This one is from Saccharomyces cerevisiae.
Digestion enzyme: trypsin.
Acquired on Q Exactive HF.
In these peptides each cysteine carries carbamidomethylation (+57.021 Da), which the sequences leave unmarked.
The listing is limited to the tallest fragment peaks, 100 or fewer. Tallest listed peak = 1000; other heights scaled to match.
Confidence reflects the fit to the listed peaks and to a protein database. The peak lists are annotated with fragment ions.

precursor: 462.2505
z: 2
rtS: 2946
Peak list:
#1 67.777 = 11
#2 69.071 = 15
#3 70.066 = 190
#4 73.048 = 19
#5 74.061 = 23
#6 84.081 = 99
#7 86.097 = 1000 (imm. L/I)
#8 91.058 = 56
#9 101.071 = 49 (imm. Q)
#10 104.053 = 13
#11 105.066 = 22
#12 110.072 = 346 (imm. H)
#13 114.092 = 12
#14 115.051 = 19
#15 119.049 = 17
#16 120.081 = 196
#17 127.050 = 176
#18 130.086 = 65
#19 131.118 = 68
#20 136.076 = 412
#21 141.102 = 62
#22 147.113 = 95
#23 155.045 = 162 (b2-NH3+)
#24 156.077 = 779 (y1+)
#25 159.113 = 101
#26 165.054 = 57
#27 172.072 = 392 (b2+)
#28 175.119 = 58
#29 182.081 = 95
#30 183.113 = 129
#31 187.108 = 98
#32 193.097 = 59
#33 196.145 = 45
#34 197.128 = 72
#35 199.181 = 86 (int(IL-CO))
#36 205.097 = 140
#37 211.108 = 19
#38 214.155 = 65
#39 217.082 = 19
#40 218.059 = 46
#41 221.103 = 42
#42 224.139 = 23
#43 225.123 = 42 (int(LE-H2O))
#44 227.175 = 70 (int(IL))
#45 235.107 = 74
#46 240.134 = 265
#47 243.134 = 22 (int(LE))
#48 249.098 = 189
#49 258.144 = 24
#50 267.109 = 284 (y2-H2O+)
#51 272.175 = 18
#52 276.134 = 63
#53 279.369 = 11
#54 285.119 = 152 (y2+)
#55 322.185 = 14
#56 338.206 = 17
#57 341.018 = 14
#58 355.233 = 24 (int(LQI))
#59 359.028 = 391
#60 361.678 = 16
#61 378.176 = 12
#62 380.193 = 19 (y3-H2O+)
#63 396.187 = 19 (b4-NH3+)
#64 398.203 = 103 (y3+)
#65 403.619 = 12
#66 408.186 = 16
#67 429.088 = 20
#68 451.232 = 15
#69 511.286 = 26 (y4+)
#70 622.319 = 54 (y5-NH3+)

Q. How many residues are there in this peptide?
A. It contains 8 residues.

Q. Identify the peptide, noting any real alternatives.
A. GNLQILEH, 98%

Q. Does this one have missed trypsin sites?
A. No site was missed.

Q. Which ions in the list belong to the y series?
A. y1, y2, y3 and y4.

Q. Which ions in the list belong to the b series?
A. b2.

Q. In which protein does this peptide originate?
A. UTP--glucose-1-phosphate uridylyltransferase (UGP1, P32861), residues 492 to 499.